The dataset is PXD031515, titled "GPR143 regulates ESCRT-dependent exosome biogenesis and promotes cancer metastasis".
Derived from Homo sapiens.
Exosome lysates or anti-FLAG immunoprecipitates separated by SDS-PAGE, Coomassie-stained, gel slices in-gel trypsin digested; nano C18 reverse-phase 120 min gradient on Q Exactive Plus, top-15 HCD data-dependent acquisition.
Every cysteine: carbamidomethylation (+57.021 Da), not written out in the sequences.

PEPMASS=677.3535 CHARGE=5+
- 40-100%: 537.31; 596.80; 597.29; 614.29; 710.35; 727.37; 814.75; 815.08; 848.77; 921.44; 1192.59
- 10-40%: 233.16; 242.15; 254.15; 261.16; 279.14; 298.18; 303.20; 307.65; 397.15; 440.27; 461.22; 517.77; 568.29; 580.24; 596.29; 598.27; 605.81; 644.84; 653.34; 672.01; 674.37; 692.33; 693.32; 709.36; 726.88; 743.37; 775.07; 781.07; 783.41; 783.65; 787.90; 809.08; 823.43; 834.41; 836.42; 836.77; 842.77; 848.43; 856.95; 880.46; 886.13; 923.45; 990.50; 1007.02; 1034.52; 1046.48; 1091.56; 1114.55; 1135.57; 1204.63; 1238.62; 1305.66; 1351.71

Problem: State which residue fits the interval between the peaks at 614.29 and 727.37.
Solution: With a residue mass of 113.08, leucine or isoleucine (L/I) matches the gap of 113.08.

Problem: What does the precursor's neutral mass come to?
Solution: 3381.731 Da, found by subtracting 1.00728 from the m/z and multiplying the difference by 5.

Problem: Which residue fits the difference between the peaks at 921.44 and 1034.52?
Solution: Taking the difference yields 113.08, in agreement with leucine or isoleucine (L/I), residue mass 113.08.

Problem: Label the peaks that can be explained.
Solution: internal FL-CO (233.16) | internal LQ (242.15) | internal FL (261.16) | y3 (303.20) | y4 (440.27) | y8^2+ (461.22) | y9^2+ (517.77) | y5 (537.31) | y10^2+ (568.29) | b6-H2O (596.29) | y11^2+ (596.80) | y11^2+ isotope (597.29) | b6 (614.29) | y12^2+ (653.34) | y6 (674.37) | b7-H2O (709.36) | b7-NH3 (710.35) | y13^2+ (726.88) | b7 (727.37) | y19^3+ (743.37) | y20^3+ (781.07) | y14^2+ (783.41) | y21^3+ (814.75) | y21^3+ isotope (815.08) | b8-NH3 (823.43) | y7 (834.41) | y22^3+ (848.43) | y22^3+ isotope (848.77) | y15^2+ (856.95) | y23^3+ (886.13) | y8 (921.44) | y17^2+ (1007.02) | y9 (1034.52) | y19^2+ (1114.55) | y10 (1135.57) | y11 (1192.59) | y12 (1305.66)

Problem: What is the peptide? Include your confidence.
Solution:
- SLQNNGLLTTLSQHYFLFIGTLSCHPHGVK 99%

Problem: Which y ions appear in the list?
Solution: y3, y4, y5, y6, y7, y8, y9, y10, y11, y12, y13, y14, y15, y17, y19, y20, y21, y22 and y23.

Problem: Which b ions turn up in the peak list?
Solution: b6 and b7.

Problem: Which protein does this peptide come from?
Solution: Rapamycin-insensitive companion of mTOR (RICTOR, Q6R327), residues 645 to 674.

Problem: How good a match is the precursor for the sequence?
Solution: The calculated m/z is 677.3531, so the error is +0.6 ppm.